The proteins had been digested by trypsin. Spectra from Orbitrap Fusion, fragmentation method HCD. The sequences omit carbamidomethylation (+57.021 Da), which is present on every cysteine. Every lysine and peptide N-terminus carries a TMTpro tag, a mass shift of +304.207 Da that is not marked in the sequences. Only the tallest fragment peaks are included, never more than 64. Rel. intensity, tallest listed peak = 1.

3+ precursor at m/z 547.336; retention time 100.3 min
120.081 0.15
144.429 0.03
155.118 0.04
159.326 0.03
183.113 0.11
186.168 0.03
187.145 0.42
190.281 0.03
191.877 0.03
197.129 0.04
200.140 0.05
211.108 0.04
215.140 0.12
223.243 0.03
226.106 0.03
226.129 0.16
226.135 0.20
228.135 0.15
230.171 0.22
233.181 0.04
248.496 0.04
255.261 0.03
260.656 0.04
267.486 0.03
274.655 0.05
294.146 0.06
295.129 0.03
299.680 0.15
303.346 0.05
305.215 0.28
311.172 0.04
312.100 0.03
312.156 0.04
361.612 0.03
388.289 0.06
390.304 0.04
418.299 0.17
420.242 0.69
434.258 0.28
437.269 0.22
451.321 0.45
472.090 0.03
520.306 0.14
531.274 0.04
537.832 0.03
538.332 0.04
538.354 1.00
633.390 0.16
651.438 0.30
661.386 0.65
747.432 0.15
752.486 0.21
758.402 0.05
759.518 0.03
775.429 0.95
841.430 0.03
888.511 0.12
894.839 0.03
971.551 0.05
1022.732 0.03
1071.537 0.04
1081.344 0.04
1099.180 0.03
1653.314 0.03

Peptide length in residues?
Residues: 9.

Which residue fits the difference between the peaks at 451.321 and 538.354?
The gap equals 87.033 and corresponds to serine (S), which has a residue mass of 87.032.

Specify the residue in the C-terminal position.
Lysine, K.

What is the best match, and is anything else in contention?
DQLNITLSK
Probability: 99%

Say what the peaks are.
m/z 187.15: int IT-28
m/z 197.13: int IT-18
m/z 200.14: int LN-28
m/z 215.14: int IT
m/z 228.14: int LN
m/z 305.22: whole tag
m/z 420.24: b_1
m/z 451.32: y_1
m/z 520.31: a_2
m/z 531.27: b_2-17
m/z 538.35: y_2
m/z 633.39: a_3
m/z 651.44: y_3
m/z 661.39: b_3
m/z 747.43: a_4
m/z 752.49: y_4
m/z 758.40: b_4-17
m/z 775.43: b_4
m/z 888.51: b_5
m/z 971.55: b_6-18

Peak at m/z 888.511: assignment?
What appears at m/z 888.511 is b_5, namely the first 5 residues (DQLNI), charge 1+.

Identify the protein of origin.
Vacuolar protein sorting 13 homolog A (Vps13a, A0A8I5ZVN0), residues 1832 to 1840 (other genes whose proteins hold it: 1).